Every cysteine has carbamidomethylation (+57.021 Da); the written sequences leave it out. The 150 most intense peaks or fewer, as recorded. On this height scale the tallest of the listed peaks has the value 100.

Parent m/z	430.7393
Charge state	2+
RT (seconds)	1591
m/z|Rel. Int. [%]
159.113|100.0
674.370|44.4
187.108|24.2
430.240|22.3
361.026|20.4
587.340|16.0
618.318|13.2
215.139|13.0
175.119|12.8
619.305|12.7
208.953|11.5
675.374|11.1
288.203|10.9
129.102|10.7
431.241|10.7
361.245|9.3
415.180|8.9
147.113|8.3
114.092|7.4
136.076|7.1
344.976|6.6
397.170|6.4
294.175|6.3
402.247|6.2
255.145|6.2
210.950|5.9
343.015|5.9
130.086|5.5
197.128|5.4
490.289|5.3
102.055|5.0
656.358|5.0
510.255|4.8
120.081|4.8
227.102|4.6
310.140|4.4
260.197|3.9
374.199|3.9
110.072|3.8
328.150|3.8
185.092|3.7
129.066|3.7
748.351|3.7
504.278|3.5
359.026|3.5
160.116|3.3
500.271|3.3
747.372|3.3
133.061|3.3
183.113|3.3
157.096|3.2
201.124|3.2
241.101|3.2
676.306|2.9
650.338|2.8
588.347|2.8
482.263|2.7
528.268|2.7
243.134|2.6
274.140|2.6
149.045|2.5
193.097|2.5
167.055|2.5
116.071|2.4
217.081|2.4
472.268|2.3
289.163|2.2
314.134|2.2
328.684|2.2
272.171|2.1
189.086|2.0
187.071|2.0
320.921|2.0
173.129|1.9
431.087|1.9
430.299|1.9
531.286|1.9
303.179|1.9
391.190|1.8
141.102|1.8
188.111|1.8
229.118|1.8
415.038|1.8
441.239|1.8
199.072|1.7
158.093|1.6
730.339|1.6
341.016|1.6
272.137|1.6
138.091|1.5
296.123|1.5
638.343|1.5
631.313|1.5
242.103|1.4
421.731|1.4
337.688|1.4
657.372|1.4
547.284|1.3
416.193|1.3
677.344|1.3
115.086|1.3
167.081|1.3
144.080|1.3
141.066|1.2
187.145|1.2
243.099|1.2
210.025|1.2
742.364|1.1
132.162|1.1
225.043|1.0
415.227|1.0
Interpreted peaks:
- y1+, 147.113
- y2+, 260.197
- y3+, 361.245
- y4+, 490.289
- y5+, 587.340
- y5++, 294.175
- y6+, 674.370
- y6++, 337.688
- b2+, 187.108
- b3+, 274.140
- y1-H2O+, 129.102
- y1-NH3+, 130.086
- y6-H2O+, 656.358
- y6-H2O++, 328.684
- a2+, 159.113
- parent-H2O++, 421.731
- int. SP-CO, 157.096
- int. SP-H2O, 167.081
- int. SP, 185.092
- int. TL-CO, 187.145
- int. TL-H2O, 197.128
- int. TL, 215.139
- int. PE, 227.102
- int. SPE-H2O, 296.123
- int. PET-H2O, 310.140
- int. SPE, 314.134
- int. PET, 328.150
- int. SPET, 415.180
- imm E, 102.055
- a2+ M+1, 160.116
- b2+ M+1, 188.111
- y5+ M+1, 588.347
- y6+ M+1, 675.374
Hits:
1. SVSPETLK	confident, 99%
Calculated monoisotopic mass: 859.4651 Da | Precursor error: -1.2 ppm | Precursor neutral mass: 859.464 Da

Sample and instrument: Digestion was done with trypsin.